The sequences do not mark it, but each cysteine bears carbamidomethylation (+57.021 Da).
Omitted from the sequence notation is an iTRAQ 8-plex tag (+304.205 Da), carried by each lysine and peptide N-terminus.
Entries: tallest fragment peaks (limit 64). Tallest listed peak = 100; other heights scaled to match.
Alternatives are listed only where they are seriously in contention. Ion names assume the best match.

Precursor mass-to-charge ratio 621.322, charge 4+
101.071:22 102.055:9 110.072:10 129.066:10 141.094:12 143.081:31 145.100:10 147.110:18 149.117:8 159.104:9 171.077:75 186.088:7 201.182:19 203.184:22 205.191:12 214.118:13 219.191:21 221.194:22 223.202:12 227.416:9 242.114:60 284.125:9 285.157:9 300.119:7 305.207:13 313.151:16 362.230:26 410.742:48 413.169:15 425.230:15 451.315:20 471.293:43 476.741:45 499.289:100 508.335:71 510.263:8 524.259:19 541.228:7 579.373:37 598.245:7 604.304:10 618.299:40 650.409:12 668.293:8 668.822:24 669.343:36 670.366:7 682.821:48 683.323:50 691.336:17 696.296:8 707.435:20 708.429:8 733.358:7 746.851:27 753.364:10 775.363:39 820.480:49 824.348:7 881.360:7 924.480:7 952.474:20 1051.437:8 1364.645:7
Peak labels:
- immonium Q, 101.071
- immonium E, 102.055
- immonium H, 110.072
- int GA, 129.066
- int AA, 143.081
- int P(ox)G, 171.077
- int QG, 186.088
- int P(ox)GA, 242.114
- int P(ox)GE, 300.119
- int P(ox)GAA, 313.151
- b1, 362.230
- y6++, 410.742
- y1, 451.315
- a2, 471.293
- b7++, 476.741
- b2, 499.289
- y2, 508.335
- b8-H2O++, 524.259
- y3, 579.373
- int P(ox)P(ox)GEQG, 598.245
- b10++, 618.299
- y4, 650.409
- b11++, 682.821
- b11++ isotope, 683.323
- y5, 707.435
- b12++, 746.851
- b13++, 775.363
- y6, 820.480
- a7, 924.480
- b7, 952.474
- b11, 1364.645
Match: GHP(ox)GP(ox)P(ox)GP(ox)P(ox)GEQGLP(ox)GAAGK (confidence 0.70); alternatively something else (confidence 0.30)
Observed mass: 2481.259 Da

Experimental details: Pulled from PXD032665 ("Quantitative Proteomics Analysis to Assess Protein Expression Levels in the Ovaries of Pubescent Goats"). The sample material stems from Capra hircus. Conditions of this sample: strain: Anhui white goat; material: ovary; itraq mix: prepubertal and pubertal ovaries. Protease used: trypsin. The instrument in this experiment was Q Exactive HF.